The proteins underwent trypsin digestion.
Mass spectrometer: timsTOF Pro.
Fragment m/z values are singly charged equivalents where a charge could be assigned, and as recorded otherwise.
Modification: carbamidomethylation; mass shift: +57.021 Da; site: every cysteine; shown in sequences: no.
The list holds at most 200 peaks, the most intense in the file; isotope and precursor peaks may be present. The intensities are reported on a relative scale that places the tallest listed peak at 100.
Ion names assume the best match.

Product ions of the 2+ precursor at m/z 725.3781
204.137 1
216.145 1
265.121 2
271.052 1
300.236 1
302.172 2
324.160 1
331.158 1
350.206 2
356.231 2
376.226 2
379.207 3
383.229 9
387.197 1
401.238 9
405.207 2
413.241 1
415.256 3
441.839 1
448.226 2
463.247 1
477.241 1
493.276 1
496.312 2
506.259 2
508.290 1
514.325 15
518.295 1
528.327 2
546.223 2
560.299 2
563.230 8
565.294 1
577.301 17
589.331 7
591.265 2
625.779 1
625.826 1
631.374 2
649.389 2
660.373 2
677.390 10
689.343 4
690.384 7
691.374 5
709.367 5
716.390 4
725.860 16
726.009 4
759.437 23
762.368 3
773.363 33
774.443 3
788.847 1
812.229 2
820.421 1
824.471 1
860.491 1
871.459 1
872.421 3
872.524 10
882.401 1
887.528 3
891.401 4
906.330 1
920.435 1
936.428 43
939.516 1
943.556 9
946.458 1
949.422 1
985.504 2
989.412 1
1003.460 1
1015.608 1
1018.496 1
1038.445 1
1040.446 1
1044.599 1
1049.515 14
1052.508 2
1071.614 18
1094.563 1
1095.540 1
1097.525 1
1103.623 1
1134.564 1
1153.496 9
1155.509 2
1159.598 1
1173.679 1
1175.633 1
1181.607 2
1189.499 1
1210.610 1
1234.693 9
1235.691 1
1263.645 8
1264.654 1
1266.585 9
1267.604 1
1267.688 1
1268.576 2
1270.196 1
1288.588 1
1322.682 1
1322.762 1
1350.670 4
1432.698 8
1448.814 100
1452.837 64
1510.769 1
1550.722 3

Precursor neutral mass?
Multiplying (m/z − 1.00728) by 2 gives a neutral mass of 1448.742 Da.

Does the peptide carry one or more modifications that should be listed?
Yes, hydroxyisobutyrylation on K3 and oxidation on M10.

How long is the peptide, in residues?
Residue count: 11.

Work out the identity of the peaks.
563.23 y4+, 773.36 y6+, 936.43 y7+, 1049.52 y8+, 1263.65 y9+, 1350.67 y10+, 401.24 b3+, 514.33 b4+, 677.39 b5+, 774.44 b6+, 887.53 b7+, 709.37 y6-CH4SO+, 383.23 b3-H2O+, 496.31 b4-H2O+, 379.21 b6-NH3++, 1103.62 b9-H2O+, 625.83 b10-H2O++, 649.39 a5+, 415.26 SK(hib)I internal, 1264.65 y9+ M+1

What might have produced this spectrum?
VSK(hib)IYPLPHM(ox)Y, probability 90%

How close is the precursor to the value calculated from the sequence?
By calculation the m/z is 725.3760, which means an error of +2.9 ppm.

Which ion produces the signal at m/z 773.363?
m/z 773.363, ion y6+, the last 6 residues (PLPHMY), charge 1+.

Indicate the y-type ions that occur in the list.
y4, y6, y7, y8, y9 and y10.